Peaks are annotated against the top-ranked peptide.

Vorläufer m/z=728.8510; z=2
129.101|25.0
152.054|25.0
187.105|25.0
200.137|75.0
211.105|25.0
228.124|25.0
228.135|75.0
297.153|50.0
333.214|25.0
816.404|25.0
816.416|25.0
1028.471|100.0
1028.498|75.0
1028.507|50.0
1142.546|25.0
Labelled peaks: y1-H2O = 129.101; a2 = 200.137; b2-NH3 = 211.105; b2 = 228.135; b3-H2O = 297.153; y3 = 333.214; y8 = 816.404; y10 = 1028.498; y11 = 1142.546
Shortlist:
  NLSNPDPDAEASVK (good)
Chemical formula: C60H97N17O25; Calculated mass: 1455.6842 Da; Backbone bonds with an ion: 5 of 13; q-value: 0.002; Precursor neutral mass: 1455.687 Da; Termini: one end was not made by the enzyme; Order not fixed by the main ion series: N1-L2, P5-D6, P7-A11, S12-K14

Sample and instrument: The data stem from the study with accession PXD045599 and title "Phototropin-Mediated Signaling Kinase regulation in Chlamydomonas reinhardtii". Taxonomy: Chlamydomonas reinhardtii. Phosphoproteomics of Chlamydomonas reinhardtii wild type and phototropin mutant cells to find kinases in the phototropin signaling pathway. Cells were dark acclimated and then exposed to blue light. The peptides come from proteins digested with trypsin. The instrument used was TripleTOF 5600.